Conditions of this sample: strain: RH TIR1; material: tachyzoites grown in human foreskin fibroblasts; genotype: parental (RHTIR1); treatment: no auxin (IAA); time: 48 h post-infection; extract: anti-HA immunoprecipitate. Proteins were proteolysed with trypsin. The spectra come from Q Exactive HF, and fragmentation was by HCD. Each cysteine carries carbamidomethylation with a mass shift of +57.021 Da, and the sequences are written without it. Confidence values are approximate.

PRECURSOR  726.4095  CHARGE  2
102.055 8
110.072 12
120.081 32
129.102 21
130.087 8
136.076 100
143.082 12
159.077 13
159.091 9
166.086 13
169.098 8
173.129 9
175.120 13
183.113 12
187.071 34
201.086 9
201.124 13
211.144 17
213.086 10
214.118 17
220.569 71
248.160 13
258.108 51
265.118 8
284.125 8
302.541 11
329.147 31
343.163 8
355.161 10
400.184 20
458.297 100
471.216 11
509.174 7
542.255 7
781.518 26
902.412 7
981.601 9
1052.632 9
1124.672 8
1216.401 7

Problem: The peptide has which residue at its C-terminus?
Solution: It is lysine (K).

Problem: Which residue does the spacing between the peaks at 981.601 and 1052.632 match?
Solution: A difference of 71.031 is observed; it matches alanine (A), residue mass 71.037.

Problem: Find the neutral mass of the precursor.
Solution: Subtract 1.00728 from the m/z and multiply the result by 2: 1450.804 Da.

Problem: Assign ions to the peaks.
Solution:
m/z 248.160: y2
m/z 458.297: y4
m/z 781.518: y7
m/z 981.601: y9
m/z 1052.632: y10
m/z 187.071: b2
m/z 258.108: b3
m/z 329.147: b4
m/z 400.184: b5
m/z 471.216: b6
m/z 542.255: b7
m/z 129.102: y1-H2O
m/z 130.087: y1-NH3
m/z 159.077: a2
m/z 143.082: int. AA
m/z 201.086: int. AE
m/z 211.144: int. PL
m/z 214.118: int. AAA
m/z 343.163: int. AAAE
m/z 102.055: Imm-E

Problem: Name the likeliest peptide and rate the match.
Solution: DAAAAAAEPLIPLTK
Confidence: 0.99

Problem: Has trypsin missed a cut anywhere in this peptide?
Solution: No missed cleavages.

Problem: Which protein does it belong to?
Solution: asparagine--tRNA ligase (TGRH88_080960, A0A7J6K728), residues 384 to 398.